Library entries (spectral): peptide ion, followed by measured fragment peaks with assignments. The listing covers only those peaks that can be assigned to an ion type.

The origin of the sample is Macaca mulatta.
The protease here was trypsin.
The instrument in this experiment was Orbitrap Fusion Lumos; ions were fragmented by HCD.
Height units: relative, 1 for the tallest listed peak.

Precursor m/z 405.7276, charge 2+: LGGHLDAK
<pre>
110.071 <0.58> = immonium H,
129.102 <1.00> = y1-H2O,
130.086 <0.23> = y1-NH3,
147.113 <0.52> = y1,
171.113 <0.17> = b2,
218.150 <0.84> = y2,
252.109 <0.30> = int. GGH,
320.675 <0.13> = y6++,
333.177 <0.14> = y3,
337.198 <0.28> = a4,
349.186 <0.32> = y7++,
365.194 <0.32> = b4,
366.178 <0.13> = int. HLD,
446.260 <0.23> = y4,
593.305 <0.33> = b6,
640.345 <0.15> = y6,
697.364 <0.76> = y7
</pre>
Est. probability: 99%

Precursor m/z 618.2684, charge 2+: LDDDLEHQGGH
<pre>
156.077 <0.92> = y1,
201.124 <0.34> = a2,
229.119 <0.50> = b2,
231.060 <0.19> = int. DD,
270.120 <0.42> = y3,
380.166 <0.30> = y4-H2O,
381.155 <0.38> = y4-NH3,
398.182 <0.32> = y4,
459.176 <0.68> = b4,
504.214 <0.79> = y9++,
535.240 <1.00> = y5,
561.729 <0.52> = y10++,
664.280 <0.63> = y6,
777.366 <0.44> = y7,
892.405 <0.29> = y8,
1007.416 <0.53> = y9,
1080.480 <0.25> = b10,
1122.441 <0.48> = y10
</pre>
Est. probability: 99%

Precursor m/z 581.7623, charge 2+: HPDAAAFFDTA
<pre>
110.071 <0.17> = immonium H,
120.081 <1.00> = immonium F,
173.092 <0.12> = y2-H2O,
189.087 <0.13> = int. DT-CO,
191.103 <0.54> = y2,
217.082 <0.22> = int. DT,
235.119 <0.27> = b2,
263.103 <0.30> = int. FD,
288.120 <0.29> = y3-H2O,
332.135 <0.14> = b3-H2O,
355.163 <0.13> = int. PDAA,
410.174 <0.13> = int. FFD,
435.188 <0.10> = y4-H2O,
492.220 <0.09> = b5,
545.252 <0.11> = b6-H2O,
563.259 <0.63> = b6,
682.332 <0.13> = a7,
692.319 <0.15> = b7-H2O,
710.327 <1.00> = b7,
857.394 <0.22> = b8,
954.412 <0.24> = b9-H2O,
972.422 <0.50> = b9
</pre>
Est. probability: 99%